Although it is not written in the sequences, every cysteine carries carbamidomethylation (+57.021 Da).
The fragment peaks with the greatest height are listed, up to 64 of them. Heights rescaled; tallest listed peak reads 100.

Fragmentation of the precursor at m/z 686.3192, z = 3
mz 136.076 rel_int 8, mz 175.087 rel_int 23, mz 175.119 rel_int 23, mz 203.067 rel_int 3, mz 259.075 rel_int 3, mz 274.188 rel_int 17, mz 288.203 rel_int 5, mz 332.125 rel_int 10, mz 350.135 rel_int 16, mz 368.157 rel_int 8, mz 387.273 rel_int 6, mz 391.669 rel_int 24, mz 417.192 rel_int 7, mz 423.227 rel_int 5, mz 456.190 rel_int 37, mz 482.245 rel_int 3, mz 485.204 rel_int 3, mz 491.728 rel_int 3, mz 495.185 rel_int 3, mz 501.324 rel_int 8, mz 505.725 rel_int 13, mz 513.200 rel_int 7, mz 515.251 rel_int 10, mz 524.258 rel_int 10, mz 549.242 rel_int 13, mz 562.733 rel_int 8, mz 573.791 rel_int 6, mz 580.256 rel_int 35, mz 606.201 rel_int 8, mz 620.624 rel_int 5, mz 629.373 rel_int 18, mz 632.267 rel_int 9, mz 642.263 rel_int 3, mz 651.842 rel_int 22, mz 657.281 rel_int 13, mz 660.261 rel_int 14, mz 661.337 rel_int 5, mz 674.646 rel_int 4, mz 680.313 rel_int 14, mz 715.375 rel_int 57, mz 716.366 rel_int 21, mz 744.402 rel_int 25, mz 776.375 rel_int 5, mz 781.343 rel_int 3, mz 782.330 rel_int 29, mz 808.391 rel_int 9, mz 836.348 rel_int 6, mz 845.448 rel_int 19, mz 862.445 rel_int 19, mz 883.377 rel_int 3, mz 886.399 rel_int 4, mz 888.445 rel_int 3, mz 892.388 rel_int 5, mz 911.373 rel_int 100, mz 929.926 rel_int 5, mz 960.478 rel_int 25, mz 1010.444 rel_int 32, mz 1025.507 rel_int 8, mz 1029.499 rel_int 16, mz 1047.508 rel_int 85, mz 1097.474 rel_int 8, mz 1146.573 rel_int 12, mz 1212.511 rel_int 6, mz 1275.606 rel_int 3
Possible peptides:
* REM(ox)YWEVSDTDQNLVR (0.60)
* REMYW(ox)EVSDTDQNLVR (0.35)
Protein: PiggyBac transposable element-derived protein 1 (PGBD1, Q96JS3); Precursor neutral mass: 2055.936 Da
Annotated peaks for the leading candidate: 136.08 -> Imm-Y; 175.12 -> y1; 203.07 -> int(SD); 274.19 -> y2; 387.27 -> y3; 391.67 -> b5^2; 423.23 -> y7^2; 456.19 -> b6^2; 505.73 -> b7^2; 515.25 -> y9-H2O^2; 524.26 -> y9^2; 549.24 -> b8^2; 573.79 -> y10^2; 629.37 -> y5; 657.28 -> b10^2; 680.31 -> prec-H2O^3; 744.40 -> y6; 782.33 -> b5; 845.45 -> y7; 883.38 -> b14-H2O^2; 886.40 -> y14^2; 892.39 -> b14^2; 911.37 -> b6; 960.48 -> y8; 1010.44 -> b7; 1029.50 -> y9-H2O; 1047.51 -> y9; 1097.47 -> b8; 1146.57 -> y10; 1212.51 -> b9

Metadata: The sample derives from Homo sapiens. The peptides come from proteins digested with trypsin. MS2 fragmentation method: HCD.